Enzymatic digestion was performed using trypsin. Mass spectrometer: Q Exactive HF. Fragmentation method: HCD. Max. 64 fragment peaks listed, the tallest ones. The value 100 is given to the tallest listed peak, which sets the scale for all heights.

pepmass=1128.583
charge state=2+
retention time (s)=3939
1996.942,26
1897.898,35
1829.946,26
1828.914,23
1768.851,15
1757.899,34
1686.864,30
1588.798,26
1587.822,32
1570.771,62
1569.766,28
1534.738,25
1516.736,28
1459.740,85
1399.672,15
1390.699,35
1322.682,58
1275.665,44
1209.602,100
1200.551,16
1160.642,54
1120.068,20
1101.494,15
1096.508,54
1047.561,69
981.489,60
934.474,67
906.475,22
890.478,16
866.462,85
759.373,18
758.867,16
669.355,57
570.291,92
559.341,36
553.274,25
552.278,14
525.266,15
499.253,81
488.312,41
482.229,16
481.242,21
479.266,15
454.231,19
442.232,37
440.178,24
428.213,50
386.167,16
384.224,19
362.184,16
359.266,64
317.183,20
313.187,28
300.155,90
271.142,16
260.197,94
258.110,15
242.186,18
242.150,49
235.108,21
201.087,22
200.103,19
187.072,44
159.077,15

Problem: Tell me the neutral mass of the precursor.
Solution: First m/z − 1.00728, then × 2: 2255.151 Da.

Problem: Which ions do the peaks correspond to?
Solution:
159.08,a2
187.07,b2
200.10,internal QA
201.09,internal AE
235.11,internal YA
242.15,internal LQ
242.19,y2-H2O
260.20,y2
271.14,internal QAA
300.16,b3
313.19,internal ALQ
359.27,y3
384.22,internal ALQA
428.21,b4
481.24,b5-H2O
482.23,b5-NH3
488.31,y4
499.25,b5
552.28,b6-H2O
559.34,y5
570.29,b6
669.36,b7
758.87,b15-H2O(2+)
759.37,b15-NH3(2+)
866.46,y8
906.48,y17-NH3(2+)
934.47,b9
981.49,y9
1047.56,b10
1096.51,y10
1120.07,prec-NH3(2+)
1160.64,b11
1209.60,y11
1275.67,b12
1322.68,y12
1390.70,b13
1459.74,y13
1516.74,b15-H2O
1534.74,b15
1570.77,y14-NH3
1587.82,y14
1686.86,y15
1757.90,y16
1768.85,b17
1897.90,b18
1996.94,b19

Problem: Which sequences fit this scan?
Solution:
* DALQAAVQHIIDDGSYAEVLK (confidence 99%)